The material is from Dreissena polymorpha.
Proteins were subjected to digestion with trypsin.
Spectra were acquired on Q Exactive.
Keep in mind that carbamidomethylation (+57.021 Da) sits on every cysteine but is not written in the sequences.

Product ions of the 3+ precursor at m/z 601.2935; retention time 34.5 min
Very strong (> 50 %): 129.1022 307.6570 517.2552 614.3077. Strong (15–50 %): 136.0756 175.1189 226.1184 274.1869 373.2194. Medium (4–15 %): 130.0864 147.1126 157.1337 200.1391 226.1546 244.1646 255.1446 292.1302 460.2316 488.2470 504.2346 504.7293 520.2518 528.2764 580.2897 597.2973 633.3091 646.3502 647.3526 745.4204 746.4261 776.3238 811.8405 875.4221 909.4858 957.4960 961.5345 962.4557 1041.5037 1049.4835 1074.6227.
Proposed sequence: AKAEQPQSSGGFPGGMPR 0.99
Modified residues: none | Molecular formula: C76H120N24O25S | Calculated monoisotopic mass: 1800.8577 Da | Mass error: +0.5 ppm | Matched intensity: 48% | Protein's organism: Dreissena polymorpha | Order not shown by the fragments: A1-K2, A3-Q5, P6-Q7, G15-P17
Assigned peaks:
mz,ion
175.1189,y1
200.1391,b2
226.1184,internal QP
255.1446,y2-NH3
307.6570,y6 2+
460.2316,y4
517.2552,y5
528.2764,b5
614.3077,y6
875.4221,y9
962.4557,y10
1041.5037,b11
1049.4835,y11